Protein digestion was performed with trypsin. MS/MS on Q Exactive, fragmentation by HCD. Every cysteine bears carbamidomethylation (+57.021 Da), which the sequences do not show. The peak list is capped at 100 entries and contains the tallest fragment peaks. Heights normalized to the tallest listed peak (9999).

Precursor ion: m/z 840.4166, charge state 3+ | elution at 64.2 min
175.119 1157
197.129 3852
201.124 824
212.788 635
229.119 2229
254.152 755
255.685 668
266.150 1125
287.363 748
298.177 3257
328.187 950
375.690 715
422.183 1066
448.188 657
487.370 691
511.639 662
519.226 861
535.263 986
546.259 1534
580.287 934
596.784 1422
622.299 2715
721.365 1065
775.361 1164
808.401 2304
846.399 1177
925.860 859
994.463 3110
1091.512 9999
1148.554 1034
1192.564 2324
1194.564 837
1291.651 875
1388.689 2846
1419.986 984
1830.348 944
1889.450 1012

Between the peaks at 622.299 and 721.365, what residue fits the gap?
Delta = 99.066; match: valine (V) (residue mass 99.068).

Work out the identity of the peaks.
y1 +R	175.119
y3 +SC	422.183
y4 +I	535.263
y5 +S	622.299
y6 +V	721.365
y7 +S	808.401
y9 +GE	994.463
y10 +P	1091.512
y10 2+	546.259
y11 +T	1192.564
y11 2+	596.784
b2 +DI	229.119
b3 +V	328.187
a2	201.124
internal VTP	298.177
internal SISC	448.188

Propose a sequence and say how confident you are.
DIVMTQTAPSALVTPGESVSISCR (very likely)

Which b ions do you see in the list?
b2 and b3.